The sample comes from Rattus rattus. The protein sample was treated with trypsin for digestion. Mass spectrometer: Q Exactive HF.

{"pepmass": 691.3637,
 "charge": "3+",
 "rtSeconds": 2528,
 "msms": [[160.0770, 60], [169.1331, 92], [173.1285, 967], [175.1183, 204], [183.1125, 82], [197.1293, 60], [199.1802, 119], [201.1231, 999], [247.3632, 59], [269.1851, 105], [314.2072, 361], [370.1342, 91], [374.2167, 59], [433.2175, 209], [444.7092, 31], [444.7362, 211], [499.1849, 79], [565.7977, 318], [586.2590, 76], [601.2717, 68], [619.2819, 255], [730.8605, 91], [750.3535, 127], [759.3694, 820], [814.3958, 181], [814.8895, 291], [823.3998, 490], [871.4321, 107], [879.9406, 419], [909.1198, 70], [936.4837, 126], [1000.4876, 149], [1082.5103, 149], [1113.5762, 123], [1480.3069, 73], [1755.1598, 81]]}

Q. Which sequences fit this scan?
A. SLLLQGSNEIELRGEGNSR
Reliability: 0.99

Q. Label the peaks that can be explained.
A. y1 +R 175.1183, y4 +GNS 433.2175, y6 +GE 619.2819, y8++ +LR 444.7362, y10++ +IE 565.7977, y13++ +SNE 730.8605, y14++ +G 759.3694, y15++ +Q 823.3998, y16++ +L 879.9406, y17++ +L 936.4837, b2 +SL 201.1231, b3 +L 314.2072, y6-H2O 601.2717, y8-NH3 871.4321, y9-NH3 1000.4876, y10-NH3 1113.5762, y15-H2O++ 814.3958, y15-NH3++ 814.8895, b2-H2O 183.1125, a2 173.1285

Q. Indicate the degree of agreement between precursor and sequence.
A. The expected m/z is 691.3625, making the error +1.7 ppm.